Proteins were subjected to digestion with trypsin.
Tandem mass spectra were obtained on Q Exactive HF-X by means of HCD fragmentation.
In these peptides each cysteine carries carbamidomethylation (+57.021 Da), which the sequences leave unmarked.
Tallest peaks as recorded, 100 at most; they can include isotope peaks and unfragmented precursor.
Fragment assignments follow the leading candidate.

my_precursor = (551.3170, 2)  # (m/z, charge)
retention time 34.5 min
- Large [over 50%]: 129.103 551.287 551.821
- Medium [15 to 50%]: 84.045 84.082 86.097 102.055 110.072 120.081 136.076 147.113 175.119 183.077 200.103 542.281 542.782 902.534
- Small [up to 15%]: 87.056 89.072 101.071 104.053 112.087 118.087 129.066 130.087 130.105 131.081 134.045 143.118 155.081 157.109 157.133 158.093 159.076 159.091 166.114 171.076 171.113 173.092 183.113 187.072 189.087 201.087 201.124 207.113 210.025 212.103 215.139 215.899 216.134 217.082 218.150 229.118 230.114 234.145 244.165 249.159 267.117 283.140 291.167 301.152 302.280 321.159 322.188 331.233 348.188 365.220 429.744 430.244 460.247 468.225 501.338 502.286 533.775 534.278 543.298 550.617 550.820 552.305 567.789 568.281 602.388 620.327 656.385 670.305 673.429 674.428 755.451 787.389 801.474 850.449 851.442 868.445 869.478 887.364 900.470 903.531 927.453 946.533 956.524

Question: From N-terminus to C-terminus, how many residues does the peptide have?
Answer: The peptide is 11 residues long.

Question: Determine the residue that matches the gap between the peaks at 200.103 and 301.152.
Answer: Between the peaks lies a gap of 101.049, matching threonine (T), for which the residue mass is 101.048.

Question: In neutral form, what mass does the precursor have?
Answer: (m/z − 1.00728) × 2 = 1100.619 Da.

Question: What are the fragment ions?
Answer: 129.10 -> y1-H2O | 86.10 -> L/I immonium | 200.10 -> b2 | 147.11 -> y1 | 84.08 -> K-NH3 immonium | 902.53 -> y9 | 183.08 -> b2-NH3 | 84.05 -> Q-NH3 immonium | 673.43 -> y7 | 130.09 -> y1-NH3 | 101.07 -> Q immonium | 218.15 -> y2 | 602.39 -> y6 | 301.15 -> b3 | 230.11 -> internal-ATG | 201.12 -> y2-NH3 | 903.53 -> y9 iso1 | 801.47 -> y8 | 656.39 -> y7-NH3 | 212.10 -> internal-ATG-H2O | 331.23 -> y3 | 283.14 -> b3-H2O | 674.43 -> y7 iso1 | 501.34 -> y5 | 130.11 -> y1-H2O iso1

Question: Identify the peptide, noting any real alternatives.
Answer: AQTQATGLLAK [99%]

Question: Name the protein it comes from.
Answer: Similar to suppressor of ypt1 (Esi_0007_0128, D8LRR5), residues 543 to 553.

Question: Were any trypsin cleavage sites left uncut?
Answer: Zero.

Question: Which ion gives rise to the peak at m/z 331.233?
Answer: Peak at m/z 331.233, assigned y3: the last 3 residues (LAK), charge 1+.